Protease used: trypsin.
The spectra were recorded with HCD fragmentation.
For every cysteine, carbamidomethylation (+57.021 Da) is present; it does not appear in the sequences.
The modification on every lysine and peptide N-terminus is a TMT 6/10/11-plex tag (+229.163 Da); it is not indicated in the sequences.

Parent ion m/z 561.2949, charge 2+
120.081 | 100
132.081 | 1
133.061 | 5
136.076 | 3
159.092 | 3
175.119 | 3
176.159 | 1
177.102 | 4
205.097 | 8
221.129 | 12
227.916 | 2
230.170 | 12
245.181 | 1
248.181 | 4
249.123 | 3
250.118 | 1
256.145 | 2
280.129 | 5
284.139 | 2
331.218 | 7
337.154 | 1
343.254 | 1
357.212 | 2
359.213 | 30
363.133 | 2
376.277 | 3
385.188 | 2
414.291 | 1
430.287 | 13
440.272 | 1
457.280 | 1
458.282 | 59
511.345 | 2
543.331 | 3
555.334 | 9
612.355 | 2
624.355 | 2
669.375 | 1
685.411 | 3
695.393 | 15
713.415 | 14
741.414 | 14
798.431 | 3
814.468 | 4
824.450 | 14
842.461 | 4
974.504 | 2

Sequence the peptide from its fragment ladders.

A precursor at m/z 561.2949 with charge 2+ means a neutral mass of 1120.575 Da.

b series, N-terminal residue first, counted from a proton (1.007):
b1 359.213: +358.206 = E with the terminal +229.16
b2 458.282: +99.069 = V
b3 555.334: +97.052 = P
b4 741.414: +186.080 = W
b5 842.461: +101.047 = T
Delta (MH+ - H2O - last b): 261.11 = tentatively F + N, order unknown

These singly charged ions give only part of the sequence: EVPWT[261.11].

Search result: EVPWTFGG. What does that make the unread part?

FGG accounts for the 261.11 gap (calc. 261.111).
Peptide mass: 1120.576 Da (calculated).

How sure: 99%
Fragment annotation:
- Imm-F, 120.08
- b2, 458.28
- b1, 359.21
- b4, 741.41
- b5-H2O, 824.45
- a4, 713.42
- a2, 430.29
- cleaved tag, 230.17
- int TF-CO, 221.13
- b3, 555.33
- int FG, 205.10
- a1, 331.22
- y3, 280.13
- y2, 133.06
- b5, 842.46
- int FG-CO, 177.10
- a5, 814.47
- Imm-W, 159.09
- int TF, 249.12
- int PW, 284.14
- int PWT, 385.19
- int PW-CO, 256.15
- b2-H2O, 440.27